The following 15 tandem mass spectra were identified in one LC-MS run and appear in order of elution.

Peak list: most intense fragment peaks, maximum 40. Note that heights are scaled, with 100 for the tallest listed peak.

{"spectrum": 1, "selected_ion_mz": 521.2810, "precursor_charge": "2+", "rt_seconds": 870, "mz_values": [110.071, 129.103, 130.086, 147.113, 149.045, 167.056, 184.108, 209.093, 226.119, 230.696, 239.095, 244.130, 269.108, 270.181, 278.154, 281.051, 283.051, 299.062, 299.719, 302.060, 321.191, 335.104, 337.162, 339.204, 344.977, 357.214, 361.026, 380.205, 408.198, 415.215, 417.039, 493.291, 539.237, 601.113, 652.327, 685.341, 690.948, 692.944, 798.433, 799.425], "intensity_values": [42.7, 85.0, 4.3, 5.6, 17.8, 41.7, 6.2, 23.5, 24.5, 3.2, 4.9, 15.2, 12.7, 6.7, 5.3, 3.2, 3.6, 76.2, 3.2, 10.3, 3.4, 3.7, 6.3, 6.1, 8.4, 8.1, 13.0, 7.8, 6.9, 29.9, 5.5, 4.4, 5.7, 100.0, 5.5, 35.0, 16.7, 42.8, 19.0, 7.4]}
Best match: DKLAAQHMK
Estimated confidence: 0.99
Error: +3.6 ppm
Peak identities: 110.071 is Imm-H | 129.103 is y1-H2O | 130.086 is y1-NH3 | 147.113 is y1 | 226.119 is b2-H2O | 244.130 is b2 | 278.154 is y2 | 337.162 is AQH internal | 339.204 is b3-H2O | 357.214 is b3 | 408.198 is AAQH internal | 415.215 is y3 | 685.341 is y6 | 798.433 is y7

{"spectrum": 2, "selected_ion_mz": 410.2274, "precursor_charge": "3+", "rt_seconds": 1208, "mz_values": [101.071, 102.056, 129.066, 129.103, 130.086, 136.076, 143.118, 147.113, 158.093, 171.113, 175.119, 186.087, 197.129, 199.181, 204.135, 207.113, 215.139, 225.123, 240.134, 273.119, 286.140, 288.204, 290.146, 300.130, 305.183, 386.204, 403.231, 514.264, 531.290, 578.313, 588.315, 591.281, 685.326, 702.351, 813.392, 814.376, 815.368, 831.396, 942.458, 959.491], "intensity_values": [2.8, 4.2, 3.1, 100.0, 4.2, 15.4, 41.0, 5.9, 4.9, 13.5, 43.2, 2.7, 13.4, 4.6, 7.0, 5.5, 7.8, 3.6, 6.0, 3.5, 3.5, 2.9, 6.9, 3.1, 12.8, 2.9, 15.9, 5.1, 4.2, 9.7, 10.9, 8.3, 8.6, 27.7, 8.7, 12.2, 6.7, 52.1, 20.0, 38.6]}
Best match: VAVKENGQLDR
Estimated confidence: 0.99
Error: +2.6 ppm
Peak identities: 101.071 is Imm-Q | 102.056 is Imm-E | 143.118 is a2 | 158.093 is y1-NH3 | 171.113 is b2 | 175.119 is y1 | 186.087 is GQ internal | 273.119 is y2-NH3 | 290.146 is y2 | 300.130 is NGQ internal | 386.204 is y3-NH3 | 403.231 is y3 | 514.264 is y4-NH3 | 531.290 is y4 | 588.315 is y5 | 685.326 is y6-NH3 | 702.351 is y6 | 813.392 is y7-H2O | 814.376 is y7-NH3 | 831.396 is y7 | 942.458 is y8-NH3 | 959.491 is y8

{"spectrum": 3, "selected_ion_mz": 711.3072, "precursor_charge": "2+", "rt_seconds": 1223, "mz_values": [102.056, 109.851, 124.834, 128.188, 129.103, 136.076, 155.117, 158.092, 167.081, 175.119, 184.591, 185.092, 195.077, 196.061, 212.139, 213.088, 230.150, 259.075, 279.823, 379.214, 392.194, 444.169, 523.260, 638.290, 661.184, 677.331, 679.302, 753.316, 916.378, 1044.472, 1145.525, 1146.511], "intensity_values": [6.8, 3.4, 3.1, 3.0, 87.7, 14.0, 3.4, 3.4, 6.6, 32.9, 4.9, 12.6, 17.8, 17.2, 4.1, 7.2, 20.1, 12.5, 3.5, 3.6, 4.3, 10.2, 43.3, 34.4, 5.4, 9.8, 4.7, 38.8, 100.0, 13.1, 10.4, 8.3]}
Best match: EM(ox)TKYDDNYAR
Estimated confidence: 0.99
Error: +4.9 ppm
Peak identities: 102.056 is a1 | 136.076 is Imm-Y | 158.092 is y1-NH3 | 175.119 is y1 | 212.139 is TK-H2O internal | 213.088 is b2-CH4SO | 230.150 is TK internal | 259.075 is b2-H2O | 392.194 is y3-NH3 | 523.260 is y4 | 638.290 is y5 | 679.302 is prec-CH4SO++ | 753.316 is y6 | 916.378 is y7 | 1044.472 is y8 | 1145.525 is y9

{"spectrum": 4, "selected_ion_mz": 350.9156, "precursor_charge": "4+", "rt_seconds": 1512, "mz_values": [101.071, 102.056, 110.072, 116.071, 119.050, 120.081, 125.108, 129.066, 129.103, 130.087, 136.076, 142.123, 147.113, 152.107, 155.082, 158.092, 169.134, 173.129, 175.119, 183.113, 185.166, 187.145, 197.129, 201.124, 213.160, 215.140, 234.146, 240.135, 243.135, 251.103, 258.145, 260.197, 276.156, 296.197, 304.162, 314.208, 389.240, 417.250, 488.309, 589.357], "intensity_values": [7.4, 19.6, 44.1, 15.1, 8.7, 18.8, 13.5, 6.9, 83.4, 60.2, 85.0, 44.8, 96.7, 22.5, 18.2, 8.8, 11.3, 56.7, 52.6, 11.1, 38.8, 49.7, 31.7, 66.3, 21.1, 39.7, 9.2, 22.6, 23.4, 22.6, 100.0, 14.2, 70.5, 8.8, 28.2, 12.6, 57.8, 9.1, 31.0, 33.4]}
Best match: DYGHHNYPLER
Estimated confidence: 0.90
Error: +4.5 ppm
Peak identities: 102.056 is Imm-E | 110.072 is Imm-H | 136.076 is Imm-Y | 158.092 is y1-NH3 | 175.119 is y1 | 251.103 is a2 | 304.162 is y2 | 417.250 is y3

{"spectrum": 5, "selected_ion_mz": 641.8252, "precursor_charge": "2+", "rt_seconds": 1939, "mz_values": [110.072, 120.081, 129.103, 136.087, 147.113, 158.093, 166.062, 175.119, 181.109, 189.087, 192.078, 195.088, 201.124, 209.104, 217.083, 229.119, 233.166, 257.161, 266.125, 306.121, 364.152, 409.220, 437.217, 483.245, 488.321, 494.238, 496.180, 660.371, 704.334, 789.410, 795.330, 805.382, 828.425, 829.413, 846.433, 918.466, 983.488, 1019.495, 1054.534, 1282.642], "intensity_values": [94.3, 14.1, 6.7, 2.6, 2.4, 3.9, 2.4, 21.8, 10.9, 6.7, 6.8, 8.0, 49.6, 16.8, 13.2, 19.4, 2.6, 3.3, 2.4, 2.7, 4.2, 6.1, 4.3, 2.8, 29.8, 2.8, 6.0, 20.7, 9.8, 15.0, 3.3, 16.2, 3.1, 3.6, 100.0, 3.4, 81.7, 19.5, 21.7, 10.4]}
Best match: DIAHGEGDLTVR
Estimated confidence: 0.99
Error: +3.5 ppm
Peak identities: 110.072 is Imm-H | 158.093 is y1-NH3 | 175.119 is y1 | 181.109 is AH-CO internal | 195.088 is HG internal | 201.124 is a2 | 209.104 is AH internal | 229.119 is b2 | 257.161 is y2-NH3 | 266.125 is AHG internal | 409.220 is a4 | 437.217 is b4 | 483.245 is y9-H2O++ | 488.321 is y4 | 494.238 is b5 | 660.371 is y6 | 789.410 is y7 | 795.330 is b8 | 828.425 is y8-H2O | 829.413 is y8-NH3 | 846.433 is y8 | 983.488 is y9 | 1054.534 is y10 | 1282.642 is prec

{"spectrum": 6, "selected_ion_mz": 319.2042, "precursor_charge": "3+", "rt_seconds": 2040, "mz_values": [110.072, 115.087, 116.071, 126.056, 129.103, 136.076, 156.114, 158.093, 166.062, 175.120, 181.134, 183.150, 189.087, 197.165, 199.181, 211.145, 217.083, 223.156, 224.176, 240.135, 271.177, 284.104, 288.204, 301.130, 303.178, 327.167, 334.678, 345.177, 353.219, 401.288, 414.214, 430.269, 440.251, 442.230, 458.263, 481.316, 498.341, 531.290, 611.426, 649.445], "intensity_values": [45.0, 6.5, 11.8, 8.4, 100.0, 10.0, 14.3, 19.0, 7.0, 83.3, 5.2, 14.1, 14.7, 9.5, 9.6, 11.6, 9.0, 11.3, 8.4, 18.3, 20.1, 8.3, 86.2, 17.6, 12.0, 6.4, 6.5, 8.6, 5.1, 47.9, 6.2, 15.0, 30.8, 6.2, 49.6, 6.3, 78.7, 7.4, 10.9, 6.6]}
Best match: SEKLPLLR
Estimated confidence: 0.99
Error: +4.8 ppm
Peak identities: 158.093 is y1-NH3 | 175.120 is y1 | 183.150 is LP-CO internal | 189.087 is a2 | 211.145 is LP internal | 217.083 is b2 | 271.177 is y2-NH3 | 288.204 is y2 | 327.167 is b3-H2O | 345.177 is b3 | 401.288 is y3 | 430.269 is a4 | 440.251 is b4-H2O | 458.263 is b4 | 481.316 is y4-NH3 | 498.341 is y4 | 611.426 is y5

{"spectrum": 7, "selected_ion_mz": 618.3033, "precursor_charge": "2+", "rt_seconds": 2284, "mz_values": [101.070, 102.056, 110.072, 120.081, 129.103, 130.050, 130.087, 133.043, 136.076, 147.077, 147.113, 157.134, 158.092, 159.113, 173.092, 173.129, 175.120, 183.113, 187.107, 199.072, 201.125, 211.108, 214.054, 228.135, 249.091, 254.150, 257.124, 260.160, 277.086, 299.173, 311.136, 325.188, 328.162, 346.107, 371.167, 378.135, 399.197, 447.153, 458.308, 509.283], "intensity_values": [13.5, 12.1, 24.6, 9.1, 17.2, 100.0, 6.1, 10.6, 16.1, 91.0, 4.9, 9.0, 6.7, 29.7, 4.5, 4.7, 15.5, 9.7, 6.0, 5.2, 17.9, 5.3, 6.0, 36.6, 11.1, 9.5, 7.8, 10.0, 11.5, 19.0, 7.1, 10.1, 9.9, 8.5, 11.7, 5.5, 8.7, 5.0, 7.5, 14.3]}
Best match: LNAAAATM(ox)ESIQ
Estimated confidence: 0.90
Error: +4.6 ppm
Peak identities: 101.070 is Imm-Q | 102.056 is Imm-E | 130.050 is y1-NH3 | 147.077 is y1 | 173.092 is AT internal | 173.129 is SI-CO internal | 183.113 is SI-H2O internal | 201.125 is SI internal | 211.108 is b2-NH3 | 228.135 is b2 | 249.091 is TM(ox) internal | 257.124 is NAA internal | 260.160 is y2 | 277.086 is M(ox)E internal | 299.173 is b3 | 328.162 is NAAA internal | 378.135 is TM(ox)E internal

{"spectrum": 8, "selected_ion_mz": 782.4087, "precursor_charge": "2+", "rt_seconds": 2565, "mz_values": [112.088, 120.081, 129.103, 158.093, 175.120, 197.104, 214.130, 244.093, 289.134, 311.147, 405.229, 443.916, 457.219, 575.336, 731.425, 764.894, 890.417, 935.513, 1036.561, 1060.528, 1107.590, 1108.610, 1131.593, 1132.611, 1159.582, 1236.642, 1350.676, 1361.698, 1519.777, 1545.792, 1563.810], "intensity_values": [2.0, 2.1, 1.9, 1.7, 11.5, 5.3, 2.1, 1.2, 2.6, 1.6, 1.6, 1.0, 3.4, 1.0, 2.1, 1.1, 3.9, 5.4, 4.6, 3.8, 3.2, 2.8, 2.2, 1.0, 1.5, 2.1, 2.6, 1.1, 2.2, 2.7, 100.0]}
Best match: GRNEATGFGVAVVMR
Estimated confidence: 0.99
Error: +2.6 ppm
Peak identities: 112.088 is Imm-R-NH3 | 120.081 is Imm-F | 158.093 is y1-NH3 | 175.120 is y1 | 197.104 is b2-NH3 | 214.130 is b2 | 289.134 is y2-NH3 | 311.147 is b3-NH3 | 405.229 is y3 | 457.219 is b4 | 575.336 is y5 | 731.425 is y7 | 890.417 is b9 | 935.513 is y9 | 1036.561 is y10 | 1060.528 is b11 | 1107.590 is y11 | 1131.593 is a12 | 1159.582 is b12 | 1236.642 is y12 | 1350.676 is y13 | 1563.810 is prec

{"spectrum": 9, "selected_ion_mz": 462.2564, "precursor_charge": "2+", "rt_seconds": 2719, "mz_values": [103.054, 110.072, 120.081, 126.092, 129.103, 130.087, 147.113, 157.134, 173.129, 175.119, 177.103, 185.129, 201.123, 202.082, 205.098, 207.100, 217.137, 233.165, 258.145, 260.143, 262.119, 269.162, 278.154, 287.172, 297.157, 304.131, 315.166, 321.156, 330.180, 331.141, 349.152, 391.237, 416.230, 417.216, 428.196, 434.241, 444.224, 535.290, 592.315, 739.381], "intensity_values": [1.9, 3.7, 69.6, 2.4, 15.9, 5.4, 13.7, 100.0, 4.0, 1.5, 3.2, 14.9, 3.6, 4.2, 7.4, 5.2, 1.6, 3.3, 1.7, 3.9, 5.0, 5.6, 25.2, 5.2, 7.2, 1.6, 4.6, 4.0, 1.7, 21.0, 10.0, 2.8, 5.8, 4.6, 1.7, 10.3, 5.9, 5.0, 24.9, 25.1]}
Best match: AIFGGSIMK
Estimated confidence: 0.99
Error: +3.9 ppm
Peak identities: 120.081 is Imm-F | 129.103 is y1-H2O | 130.087 is y1-NH3 | 147.113 is y1 | 157.134 is a2 | 173.129 is SI-CO internal | 177.103 is FG-CO internal | 185.129 is b2 | 201.123 is SI internal | 202.082 is GGS internal | 205.098 is FG internal | 258.145 is GSI internal | 260.143 is y2-H2O | 262.119 is FGG internal | 278.154 is y2 | 315.166 is GGSI internal | 349.152 is FGGS internal | 391.237 is y3 | 535.290 is y5 | 592.315 is y6 | 739.381 is y7

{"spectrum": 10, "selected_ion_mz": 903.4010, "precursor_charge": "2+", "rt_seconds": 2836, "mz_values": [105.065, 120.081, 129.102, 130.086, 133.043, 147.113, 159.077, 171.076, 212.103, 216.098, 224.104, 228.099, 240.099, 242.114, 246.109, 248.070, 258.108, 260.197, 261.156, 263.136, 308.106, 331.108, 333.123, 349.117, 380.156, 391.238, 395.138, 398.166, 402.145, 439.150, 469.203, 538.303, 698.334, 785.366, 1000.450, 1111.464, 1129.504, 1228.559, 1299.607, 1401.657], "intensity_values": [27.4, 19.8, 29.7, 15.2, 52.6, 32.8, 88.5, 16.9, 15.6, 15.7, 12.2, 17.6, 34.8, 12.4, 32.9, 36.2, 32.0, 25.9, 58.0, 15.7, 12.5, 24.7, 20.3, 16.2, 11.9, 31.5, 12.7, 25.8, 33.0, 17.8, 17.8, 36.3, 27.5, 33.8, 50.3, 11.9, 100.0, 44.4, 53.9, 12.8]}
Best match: SASC(cam)TAVENTSC(cam)FMLK
Estimated confidence: 0.99
Error: +4.5 ppm
Peak identities: 120.081 is Imm-F | 129.102 is y1-H2O | 130.086 is y1-NH3 | 133.043 is Imm-C(cam) | 147.113 is y1 | 159.077 is b2 | 216.098 is NT internal | 228.099 is b3-H2O | 246.109 is b3 | 248.070 is SC(cam) internal | 260.197 is y2 | 308.106 is C(cam)F internal | 331.108 is SC(cam)T-H2O internal | 333.123 is C(cam)TA internal | 349.117 is SC(cam)T internal | 391.238 is y3 | 395.138 is SC(cam)F internal | 439.150 is C(cam)FM internal | 538.303 is y4 | 698.334 is y5 | 785.366 is y6 | 1000.450 is y8 | 1129.504 is y9 | 1228.559 is y10 | 1299.607 is y11

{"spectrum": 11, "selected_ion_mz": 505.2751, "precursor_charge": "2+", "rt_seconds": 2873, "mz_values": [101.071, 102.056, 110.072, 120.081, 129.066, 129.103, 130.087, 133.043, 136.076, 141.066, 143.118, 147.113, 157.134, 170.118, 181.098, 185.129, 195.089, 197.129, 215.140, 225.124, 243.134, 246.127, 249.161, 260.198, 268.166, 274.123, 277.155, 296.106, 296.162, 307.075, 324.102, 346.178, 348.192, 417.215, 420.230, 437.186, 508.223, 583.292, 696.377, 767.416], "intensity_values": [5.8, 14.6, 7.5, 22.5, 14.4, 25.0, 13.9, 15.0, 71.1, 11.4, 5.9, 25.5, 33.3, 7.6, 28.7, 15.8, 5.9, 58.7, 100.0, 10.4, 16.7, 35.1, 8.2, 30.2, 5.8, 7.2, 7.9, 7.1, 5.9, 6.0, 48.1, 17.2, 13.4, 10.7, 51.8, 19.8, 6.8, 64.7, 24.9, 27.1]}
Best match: ELALYC(cam)IK
Estimated confidence: 0.99
Error: +4.2 ppm
Peak identities: 102.056 is a1 | 129.103 is y1-H2O | 130.087 is y1-NH3 | 133.043 is Imm-C(cam) | 136.076 is Imm-Y | 147.113 is y1 | 157.134 is LA-CO internal | 185.129 is LA internal | 215.140 is a2 | 225.124 is b2-H2O | 243.134 is b2 | 246.127 is C(cam)I-CO internal | 249.161 is LY-CO internal | 260.198 is y2 | 274.123 is C(cam)I internal | 277.155 is LY internal | 296.106 is YC(cam)-CO internal | 296.162 is b3-H2O | 324.102 is YC(cam) internal | 348.192 is ALY internal | 420.230 is y3 | 437.186 is LYC(cam) internal | 508.223 is ALYC(cam) internal | 583.292 is y4 | 696.377 is y5 | 767.416 is y6

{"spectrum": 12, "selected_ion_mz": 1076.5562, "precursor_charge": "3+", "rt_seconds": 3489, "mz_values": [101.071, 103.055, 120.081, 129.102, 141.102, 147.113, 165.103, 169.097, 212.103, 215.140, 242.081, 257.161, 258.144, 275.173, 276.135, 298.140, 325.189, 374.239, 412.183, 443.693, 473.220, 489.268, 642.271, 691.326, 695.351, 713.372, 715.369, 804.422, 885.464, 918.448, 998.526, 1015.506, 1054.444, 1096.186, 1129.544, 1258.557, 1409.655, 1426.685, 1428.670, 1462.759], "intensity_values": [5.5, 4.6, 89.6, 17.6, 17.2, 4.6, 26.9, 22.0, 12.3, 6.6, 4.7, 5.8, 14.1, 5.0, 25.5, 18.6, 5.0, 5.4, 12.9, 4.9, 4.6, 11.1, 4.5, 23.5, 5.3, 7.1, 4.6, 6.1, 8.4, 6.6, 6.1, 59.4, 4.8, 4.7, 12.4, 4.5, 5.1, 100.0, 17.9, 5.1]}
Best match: FQGGTTLVLTAKEDAVGIPAENPNLSDDVQK
Estimated confidence: 0.90
Error: +3.4 ppm
Peak identities: 101.071 is Imm-Q | 120.081 is Imm-F | 129.102 is y1-H2O | 141.102 is PA-CO internal | 147.113 is y1 | 169.097 is PA internal | 212.103 is NP internal | 215.140 is TL internal | 257.161 is y2-H2O | 258.144 is y2-NH3 | 275.173 is y2 | 276.135 is b2 | 298.140 is PAE internal | 325.189 is PNL internal | 374.239 is y3 | 412.183 is PAEN internal | 473.220 is b5-H2O | 489.268 is y4 | 642.271 is PNLSDD internal | 691.326 is y6 | 804.422 is b8 | 918.448 is y8 | 1015.506 is y9 | 1129.544 is y10 | 1409.655 is y13-NH3 | 1426.685 is y13

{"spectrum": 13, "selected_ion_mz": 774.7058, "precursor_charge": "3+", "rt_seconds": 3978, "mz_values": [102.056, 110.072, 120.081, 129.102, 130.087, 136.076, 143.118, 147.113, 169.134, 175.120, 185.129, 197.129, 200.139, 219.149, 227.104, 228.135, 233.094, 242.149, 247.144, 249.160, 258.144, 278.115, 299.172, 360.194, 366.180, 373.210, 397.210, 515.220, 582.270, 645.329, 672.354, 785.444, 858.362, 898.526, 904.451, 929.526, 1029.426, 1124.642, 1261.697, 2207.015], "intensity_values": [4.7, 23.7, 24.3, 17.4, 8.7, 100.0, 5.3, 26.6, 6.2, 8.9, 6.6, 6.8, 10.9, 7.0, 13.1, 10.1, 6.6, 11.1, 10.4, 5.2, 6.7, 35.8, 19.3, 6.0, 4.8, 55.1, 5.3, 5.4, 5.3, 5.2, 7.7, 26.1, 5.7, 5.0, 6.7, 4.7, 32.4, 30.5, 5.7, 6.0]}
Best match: DIHSFEENGIYLTMGELPEK
Estimated confidence: 0.90
Error: +3.0 ppm
Peak identities: 102.056 is Imm-E | 110.072 is Imm-H | 120.081 is Imm-F | 129.102 is y1-H2O | 130.087 is y1-NH3 | 136.076 is Imm-Y | 147.113 is y1 | 227.104 is PE internal | 258.144 is y2-H2O | 366.180 is b3 | 373.210 is y3 | 397.210 is GELP internal | 515.220 is b9++ | 582.270 is b5-H2O | 672.354 is y6 | 858.362 is b7 | 904.451 is y8 | 1029.426 is b9

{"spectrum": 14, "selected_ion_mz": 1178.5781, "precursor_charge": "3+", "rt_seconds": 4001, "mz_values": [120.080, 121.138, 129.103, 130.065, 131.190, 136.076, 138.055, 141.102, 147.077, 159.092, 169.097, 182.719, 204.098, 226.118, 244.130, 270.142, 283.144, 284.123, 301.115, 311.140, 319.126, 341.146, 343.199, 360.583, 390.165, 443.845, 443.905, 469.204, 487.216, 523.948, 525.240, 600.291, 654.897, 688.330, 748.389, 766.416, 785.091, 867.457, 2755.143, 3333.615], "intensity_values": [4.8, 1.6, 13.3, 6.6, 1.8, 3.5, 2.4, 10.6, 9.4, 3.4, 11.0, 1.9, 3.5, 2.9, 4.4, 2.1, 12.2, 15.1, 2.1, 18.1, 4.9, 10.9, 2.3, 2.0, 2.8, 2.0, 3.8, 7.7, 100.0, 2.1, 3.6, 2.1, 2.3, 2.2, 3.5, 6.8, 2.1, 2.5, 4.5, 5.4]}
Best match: FYVDKITPASDIEVIDREGNEPATWSIPADGQ
Estimated confidence: 0.90
Error: +3.6 ppm
Peak identities: 120.080 is Imm-F | 136.076 is Imm-Y | 141.102 is PA-CO internal | 147.077 is y1 | 159.092 is Imm-W | 169.097 is PA internal | 204.098 is y2 | 244.130 is DK internal | 283.144 is a2 | 284.123 is PAD internal | 301.115 is y3-H2O | 311.140 is b2 | 319.126 is y3 | 341.146 is NEP internal | 343.199 is VDK internal | 390.165 is y4 | 469.204 is y5-H2O | 487.216 is y5 | 525.240 is b4 | 766.416 is b6 | 867.457 is b7

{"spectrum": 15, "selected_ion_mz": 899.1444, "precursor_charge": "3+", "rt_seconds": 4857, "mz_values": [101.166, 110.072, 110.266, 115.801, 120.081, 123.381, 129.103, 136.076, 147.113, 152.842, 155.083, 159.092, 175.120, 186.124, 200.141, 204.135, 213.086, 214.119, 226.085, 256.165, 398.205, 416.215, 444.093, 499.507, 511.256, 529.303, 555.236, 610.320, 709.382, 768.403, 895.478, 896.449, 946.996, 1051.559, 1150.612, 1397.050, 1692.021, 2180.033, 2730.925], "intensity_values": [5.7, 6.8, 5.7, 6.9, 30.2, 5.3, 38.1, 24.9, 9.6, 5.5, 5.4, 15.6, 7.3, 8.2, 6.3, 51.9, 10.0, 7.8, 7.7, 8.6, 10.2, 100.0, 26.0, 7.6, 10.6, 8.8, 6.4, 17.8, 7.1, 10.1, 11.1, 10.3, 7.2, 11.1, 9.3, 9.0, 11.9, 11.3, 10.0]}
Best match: (pyro)-QVGKDVWVVGVVVNQYNEGLLPDGK
Estimated confidence: 0.90
Error: +3.6 ppm
Peak identities: 129.103 is y1-H2O | 136.076 is Imm-Y | 147.113 is y1 | 159.092 is Imm-W | 186.124 is y2-H2O | 204.135 is y2 | 213.086 is PD internal | 214.119 is VN internal | 256.165 is VVG internal | 398.205 is y4-H2O | 416.215 is y4 | 511.256 is b5 | 529.303 is y5 | 610.320 is b6 | 895.478 is b8 | 1051.559 is b10

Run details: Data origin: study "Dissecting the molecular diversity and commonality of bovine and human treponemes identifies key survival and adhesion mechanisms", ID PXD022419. Recorded for this sample: material: cell pellet. Proteins were subjected to digestion with trypsin. Instrument | Q Exactive.